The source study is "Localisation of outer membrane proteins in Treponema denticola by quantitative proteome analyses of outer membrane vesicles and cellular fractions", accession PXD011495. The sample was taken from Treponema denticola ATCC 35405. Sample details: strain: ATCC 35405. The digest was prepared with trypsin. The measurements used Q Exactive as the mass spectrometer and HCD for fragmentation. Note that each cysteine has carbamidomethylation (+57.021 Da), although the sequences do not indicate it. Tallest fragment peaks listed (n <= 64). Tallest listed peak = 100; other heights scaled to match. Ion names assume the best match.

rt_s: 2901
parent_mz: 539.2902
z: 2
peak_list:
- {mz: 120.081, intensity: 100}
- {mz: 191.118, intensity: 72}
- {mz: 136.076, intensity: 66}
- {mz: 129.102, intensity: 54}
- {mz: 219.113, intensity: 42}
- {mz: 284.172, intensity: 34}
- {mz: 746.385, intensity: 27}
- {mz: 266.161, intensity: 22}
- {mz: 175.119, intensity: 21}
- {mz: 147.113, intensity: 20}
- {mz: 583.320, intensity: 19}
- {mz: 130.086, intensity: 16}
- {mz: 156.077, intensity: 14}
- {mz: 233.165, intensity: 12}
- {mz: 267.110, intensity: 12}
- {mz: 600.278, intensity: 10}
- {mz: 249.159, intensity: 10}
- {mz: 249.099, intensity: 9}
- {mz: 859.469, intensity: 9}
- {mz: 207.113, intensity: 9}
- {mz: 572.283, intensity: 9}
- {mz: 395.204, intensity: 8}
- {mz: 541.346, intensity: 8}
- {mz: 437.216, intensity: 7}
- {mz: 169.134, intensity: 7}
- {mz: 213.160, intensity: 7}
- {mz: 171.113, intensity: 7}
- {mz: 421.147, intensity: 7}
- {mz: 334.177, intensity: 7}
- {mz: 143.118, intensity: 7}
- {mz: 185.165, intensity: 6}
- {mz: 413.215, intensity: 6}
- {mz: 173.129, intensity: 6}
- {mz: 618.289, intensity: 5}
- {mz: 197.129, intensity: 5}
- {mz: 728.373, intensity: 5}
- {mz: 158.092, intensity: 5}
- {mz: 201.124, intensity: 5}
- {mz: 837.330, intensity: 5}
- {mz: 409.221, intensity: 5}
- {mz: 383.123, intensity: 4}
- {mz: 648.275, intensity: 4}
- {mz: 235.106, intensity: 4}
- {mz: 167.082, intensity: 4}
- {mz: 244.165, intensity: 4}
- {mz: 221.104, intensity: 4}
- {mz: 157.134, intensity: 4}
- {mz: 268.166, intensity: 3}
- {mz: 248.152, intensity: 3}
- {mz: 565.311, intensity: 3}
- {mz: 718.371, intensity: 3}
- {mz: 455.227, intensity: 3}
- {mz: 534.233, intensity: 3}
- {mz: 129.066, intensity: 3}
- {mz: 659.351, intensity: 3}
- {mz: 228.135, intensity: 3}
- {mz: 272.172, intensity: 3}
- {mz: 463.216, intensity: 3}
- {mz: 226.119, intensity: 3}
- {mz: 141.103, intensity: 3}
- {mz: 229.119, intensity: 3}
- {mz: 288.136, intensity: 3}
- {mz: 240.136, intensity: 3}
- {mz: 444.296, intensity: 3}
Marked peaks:
147.113 y(1) +K
284.172 y(2) +H
413.215 y(3) +E
583.320 y(5) +GL
746.385 y(6) +Y
859.469 y(7) +I
219.113 b(2) +AF
129.102 y(1)-H2O
130.086 y(1)-NH3
266.161 y(2)-H2O
395.204 y(3)-H2O
565.311 y(5)-H2O
728.373 y(6)-H2O
191.118 a(2)
143.118 int GL-CO
171.113 int GL
249.099 int EH-H2O
267.110 int EH
334.177 int IYG
437.216 int GLEH
463.216 int YGLE
120.081 imm. F
136.076 imm. Y
Candidate peptides:
1. AFIYGLEHK [very strong]
Modified residues: none | Elemental formula: C52H76N12O13 | Mass error: +0.3 ppm | Intensity explained: 71% | Backbone bonds with an ion: 6 of 8 | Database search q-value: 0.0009 | Species: Treponema denticola | Neutral mass: 1076.566 Da